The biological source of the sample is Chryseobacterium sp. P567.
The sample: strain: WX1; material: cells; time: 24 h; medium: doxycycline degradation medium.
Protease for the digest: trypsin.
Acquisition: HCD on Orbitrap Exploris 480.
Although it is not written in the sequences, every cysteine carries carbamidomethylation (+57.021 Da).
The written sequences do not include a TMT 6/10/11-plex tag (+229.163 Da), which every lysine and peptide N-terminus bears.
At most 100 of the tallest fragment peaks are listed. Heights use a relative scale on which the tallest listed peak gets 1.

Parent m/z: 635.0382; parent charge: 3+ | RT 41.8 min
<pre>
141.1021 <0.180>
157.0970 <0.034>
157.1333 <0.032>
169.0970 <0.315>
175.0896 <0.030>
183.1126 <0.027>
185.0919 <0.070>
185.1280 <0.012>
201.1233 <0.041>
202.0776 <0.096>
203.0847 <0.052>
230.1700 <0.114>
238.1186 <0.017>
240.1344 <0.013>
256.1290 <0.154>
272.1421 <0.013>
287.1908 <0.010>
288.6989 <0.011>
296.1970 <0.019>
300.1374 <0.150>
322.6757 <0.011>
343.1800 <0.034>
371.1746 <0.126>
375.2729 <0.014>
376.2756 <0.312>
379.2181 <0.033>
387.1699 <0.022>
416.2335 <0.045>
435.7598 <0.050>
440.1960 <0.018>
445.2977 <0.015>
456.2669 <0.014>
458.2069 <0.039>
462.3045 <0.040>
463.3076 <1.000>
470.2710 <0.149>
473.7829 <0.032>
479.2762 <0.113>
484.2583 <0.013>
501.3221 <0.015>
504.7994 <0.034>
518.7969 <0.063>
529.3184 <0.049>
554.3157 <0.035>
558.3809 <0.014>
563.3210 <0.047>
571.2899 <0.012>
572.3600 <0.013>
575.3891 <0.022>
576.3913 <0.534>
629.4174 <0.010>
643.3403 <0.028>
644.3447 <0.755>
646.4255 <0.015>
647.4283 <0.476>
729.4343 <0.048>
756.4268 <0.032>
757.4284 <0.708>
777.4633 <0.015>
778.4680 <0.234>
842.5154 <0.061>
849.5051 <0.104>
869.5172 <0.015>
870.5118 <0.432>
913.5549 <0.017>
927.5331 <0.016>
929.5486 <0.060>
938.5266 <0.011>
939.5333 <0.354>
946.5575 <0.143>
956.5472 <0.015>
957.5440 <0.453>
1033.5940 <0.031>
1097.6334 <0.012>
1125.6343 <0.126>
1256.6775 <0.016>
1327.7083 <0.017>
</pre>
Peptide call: GELDLLSPAMAISK [99%]
Intensity explained: 88%
Backbone bonds with an ion: 13 of 13
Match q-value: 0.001
Measured neutral mass: 1902.093 Da
Order not fixed by the main ion series: none
Peak labels:
376.28 y1
463.31 y2
576.39 y3
288.70 y3 2+
647.43 y4
778.47 y5
849.51 y6
946.56 y7
473.78 y7 2+
1033.59 y8
287.19 b1
416.23 b2
529.32 b3
644.34 b4
757.43 b5
870.51 b6
957.54 b7
1125.63 b9
1256.68 b10
1327.71 b11
445.30 y2-H2O
558.38 y3-H2O
629.42 y4-H2O
939.53 b7-H2O
501.32 a3
729.43 a5
842.52 a6
929.55 a7
1097.63 a9
141.10 internal PA-CO
157.10 internal SP-CO
157.13 internal AI-CO
169.10 internal PA
175.09 internal AM-CO
183.11 internal LS-H2O
185.09 internal SP
185.13 internal AI
201.12 internal LS
203.08 internal AM
238.12 internal SPA-H2O
256.13 internal SPA
300.14 internal PAM
371.17 internal PAMA
387.17 internal SPAM
484.26 internal PAMAI
571.29 internal PAMAIS
230.17 tag ion